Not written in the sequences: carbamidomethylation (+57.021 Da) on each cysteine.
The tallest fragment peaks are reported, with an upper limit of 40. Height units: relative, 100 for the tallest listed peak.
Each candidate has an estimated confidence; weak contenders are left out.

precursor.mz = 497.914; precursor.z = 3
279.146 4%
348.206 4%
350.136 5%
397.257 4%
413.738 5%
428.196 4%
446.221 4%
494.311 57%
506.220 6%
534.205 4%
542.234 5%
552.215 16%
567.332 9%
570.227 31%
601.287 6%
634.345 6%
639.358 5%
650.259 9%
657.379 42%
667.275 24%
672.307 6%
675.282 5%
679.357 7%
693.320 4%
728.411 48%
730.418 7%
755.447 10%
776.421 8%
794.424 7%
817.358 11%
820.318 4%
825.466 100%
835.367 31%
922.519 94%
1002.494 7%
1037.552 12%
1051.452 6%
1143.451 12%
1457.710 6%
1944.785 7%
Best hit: YGSFDPPAYPIHK (99%)
Modifications: none | Calculated monoisotopic mass: 1490.7194 Da | Intensity explained: 76% | Bond coverage: 7 of 12
Ions assigned: internal PIH = 348.206, internal SFD = 350.136, y3 = 397.257, y4 = 494.311, b5-H2O = 552.215, b5 = 570.227, internal PPAYPI = 639.358, y5 = 657.379, b6 = 667.275, internal PAYPIH = 679.357, y6 = 728.411, b8-H2O = 817.358, y7 = 825.466, b8 = 835.367, y8 = 922.519, y9 = 1037.552

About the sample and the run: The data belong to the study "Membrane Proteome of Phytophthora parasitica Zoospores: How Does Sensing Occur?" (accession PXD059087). The sample originates from Phytophthora nicotianae. The sample: material: zoospore flagella membrane fraction; time: zoospore stage; medium: V8 liquid medium, then 2% water agar for 7 days, zoospores released in water; extract: membrane-enriched (Mem-PER), SDS-PAGE gel band in-gel tryptic digest. Proteins were proteolysed with trypsin. The instrument was timsTOF Pro.